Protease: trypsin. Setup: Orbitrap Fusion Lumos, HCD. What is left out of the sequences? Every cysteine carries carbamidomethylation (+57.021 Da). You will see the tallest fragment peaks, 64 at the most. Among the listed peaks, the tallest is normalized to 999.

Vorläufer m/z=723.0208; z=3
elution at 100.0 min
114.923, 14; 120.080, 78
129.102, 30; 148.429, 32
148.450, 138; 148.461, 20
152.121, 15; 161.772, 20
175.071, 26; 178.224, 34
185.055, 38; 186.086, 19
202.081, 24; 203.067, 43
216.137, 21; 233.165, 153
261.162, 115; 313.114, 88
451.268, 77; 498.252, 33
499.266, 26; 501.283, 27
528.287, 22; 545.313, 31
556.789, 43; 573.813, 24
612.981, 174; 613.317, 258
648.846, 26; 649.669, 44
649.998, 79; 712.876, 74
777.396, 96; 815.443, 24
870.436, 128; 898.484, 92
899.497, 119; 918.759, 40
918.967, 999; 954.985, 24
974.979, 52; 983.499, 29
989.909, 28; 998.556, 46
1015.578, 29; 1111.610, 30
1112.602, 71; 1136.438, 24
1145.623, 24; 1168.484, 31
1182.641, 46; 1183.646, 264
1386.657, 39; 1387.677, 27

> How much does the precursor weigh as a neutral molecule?
First m/z − 1.00728, then × 3: 2166.041 Da.

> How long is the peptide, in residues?
Its length is 17 residues.

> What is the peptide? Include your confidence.
DSQPWEQALGRFWDYLR
Probability: 99%

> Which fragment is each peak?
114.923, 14 unassigned; 120.080, 78 imm. F
129.102, 30 unassigned; 148.429, 32 unassigned
148.450, 138 unassigned; 148.461, 20 unassigned
152.121, 15 unassigned; 161.772, 20 unassigned
175.071, 26 a2; 178.224, 34 unassigned
185.055, 38 b2-H2O; 186.086, 19 unassigned
202.081, 24 unassigned; 203.067, 43 b2
216.137, 21 unassigned; 233.165, 153 unassigned
261.162, 115 unassigned; 313.114, 88 b3-H2O
451.268, 77 y3; 498.252, 33 unassigned
499.266, 26 unassigned; 501.283, 27 unassigned
528.287, 22 unassigned; 545.313, 31 unassigned
556.789, 43 y8²⁺; 573.813, 24 unassigned
612.981, 174 y14³⁺; 613.317, 258 y14³⁺ isotope
648.846, 26 y10²⁺; 649.669, 44 unassigned
649.998, 79 unassigned; 712.876, 74 y11²⁺
777.396, 96 y12²⁺; 815.443, 24 unassigned
870.436, 128 y13²⁺; 898.484, 92 unassigned
899.497, 119 unassigned; 918.759, 40 unassigned
918.967, 999 y14²⁺; 954.985, 24 unassigned
974.979, 52 unassigned; 983.499, 29 unassigned
989.909, 28 unassigned; 998.556, 46 unassigned
1015.578, 29 unassigned; 1111.610, 30 unassigned
1112.602, 71 unassigned; 1136.438, 24 unassigned
1145.623, 24 unassigned; 1168.484, 31 unassigned
1182.641, 46 unassigned; 1183.646, 264 unassigned
1386.657, 39 unassigned; 1387.677, 27 unassigned